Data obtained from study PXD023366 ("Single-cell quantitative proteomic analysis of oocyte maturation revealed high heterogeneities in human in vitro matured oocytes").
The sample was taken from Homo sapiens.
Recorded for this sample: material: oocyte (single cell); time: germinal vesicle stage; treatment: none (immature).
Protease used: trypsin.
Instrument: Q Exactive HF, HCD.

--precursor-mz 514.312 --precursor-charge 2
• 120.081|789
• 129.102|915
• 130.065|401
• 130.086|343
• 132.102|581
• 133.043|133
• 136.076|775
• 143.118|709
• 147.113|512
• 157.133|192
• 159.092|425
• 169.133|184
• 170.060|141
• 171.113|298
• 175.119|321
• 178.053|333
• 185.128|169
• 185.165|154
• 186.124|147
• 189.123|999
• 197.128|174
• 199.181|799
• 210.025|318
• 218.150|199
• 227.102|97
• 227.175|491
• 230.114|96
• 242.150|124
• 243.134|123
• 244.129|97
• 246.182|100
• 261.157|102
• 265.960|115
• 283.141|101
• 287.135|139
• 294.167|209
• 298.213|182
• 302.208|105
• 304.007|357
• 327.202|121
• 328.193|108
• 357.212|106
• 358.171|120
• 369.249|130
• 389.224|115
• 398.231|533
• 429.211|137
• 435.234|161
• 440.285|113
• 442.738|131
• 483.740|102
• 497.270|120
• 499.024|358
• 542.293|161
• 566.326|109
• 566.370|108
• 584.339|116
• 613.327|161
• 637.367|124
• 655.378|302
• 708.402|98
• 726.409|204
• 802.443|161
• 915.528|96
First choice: KEVNLAAAVI (65%)
Neutral mass: 1026.609 Da
Identified fragments: 132.102 -> y1; 302.208 -> y3; 357.212 -> b3; 584.339 -> b5; 655.378 -> b6; 328.193 -> b6^2; 726.409 -> b7; 566.326 -> b5-H2O; 637.367 -> b6-H2O; 708.402 -> b7-H2O